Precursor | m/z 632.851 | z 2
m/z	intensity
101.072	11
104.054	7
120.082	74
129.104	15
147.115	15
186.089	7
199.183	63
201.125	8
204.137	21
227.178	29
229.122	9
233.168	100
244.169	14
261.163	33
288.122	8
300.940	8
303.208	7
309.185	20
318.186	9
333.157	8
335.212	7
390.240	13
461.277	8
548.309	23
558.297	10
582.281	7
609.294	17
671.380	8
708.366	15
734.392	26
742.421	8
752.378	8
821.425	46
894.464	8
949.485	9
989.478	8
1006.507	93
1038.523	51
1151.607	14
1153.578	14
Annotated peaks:
120.082,immonium F
129.104,y1-H2O
147.115,y1
199.183,a2
227.178,b2
609.294,y5
708.366,y6
894.464,y8
1038.523,y10
1151.607,y11
Putative IDs:
  ILGSSVVGFEEK, 0.99
Chemical formula: C57H93N13O19 | Share of listed intensity explained: 35% | Bond coverage: 6 of 11
Likely co-fragmented peptide: LFGQSWSASVGK (2+), giving y2 204.137, b2 261.163, y3 303.208, b3 318.186, y4 390.240, y5 461.277, y6 548.309, y7 734.392, y8 821.425, y9 949.485, y10 1006.507, y11 1153.578

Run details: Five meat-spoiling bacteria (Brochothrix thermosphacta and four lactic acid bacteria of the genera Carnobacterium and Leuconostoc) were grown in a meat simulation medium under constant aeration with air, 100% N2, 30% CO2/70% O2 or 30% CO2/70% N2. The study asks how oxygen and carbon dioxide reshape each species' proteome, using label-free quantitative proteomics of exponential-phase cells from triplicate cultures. The protease used was trypsin. MS/MS on Q Exactive HF-X, fragmentation by HCD.